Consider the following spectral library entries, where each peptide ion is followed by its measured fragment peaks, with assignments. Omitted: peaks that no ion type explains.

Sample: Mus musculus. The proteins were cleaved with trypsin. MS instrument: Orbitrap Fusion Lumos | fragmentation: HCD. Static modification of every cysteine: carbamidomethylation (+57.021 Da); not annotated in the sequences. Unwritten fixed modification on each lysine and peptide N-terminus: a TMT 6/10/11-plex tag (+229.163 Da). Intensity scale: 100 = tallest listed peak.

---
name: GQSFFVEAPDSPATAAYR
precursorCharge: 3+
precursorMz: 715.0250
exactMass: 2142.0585
mz: [120.081, 136.076, 141.102, 169.097, 175.119, 185.092, 201.123, 213.087, 229.118, 230.170, 270.145, 287.192, 300.119, 321.156, 409.219, 412.219, 415.250, 474.288, 480.256, 484.272, 502.282, 581.304, 621.355, 631.340, 649.351, 652.341, 749.394, 768.424, 778.413, 796.419, 818.415, 836.426, 867.493, 895.487, 951.452, 996.535, 1024.529, 1030.495, 1048.505, 1095.567, 1119.542, 1248.585]
h: [52, 15, 3, 3, 10, 7, 3, 14, 7, 17, 3, 3, 8, 3, 3, 3, 7, 4, 6, 8, 25, 10, 22, 6, 77, 10, 33, 26, 6, 100, 4, 61, 8, 27, 19, 5, 28, 5, 71, 6, 12, 8]
annotation: ["immonium F", "immonium Y", "internal-AP-CO", "internal-AP", "y1", "internal-SP", "internal-VE-CO", "internal-PD", "internal-VE", "tag ion", "internal-PAT", "b1", "internal-PDS", "y2-NH3", "y3", "internal-PATAA", "b2", "a3", "y4", "b3-H2O", "b3", "y5", "a4", "b4-H2O", "b4", "y6", "y7", "a5", "b5-H2O", "b5", "y8-H2O", "y8", "a6", "b6", "y9", "a7", "b7", "y10-H2O", "y10", "b8", "y11", "y12"]
Confidence: very strong, 99%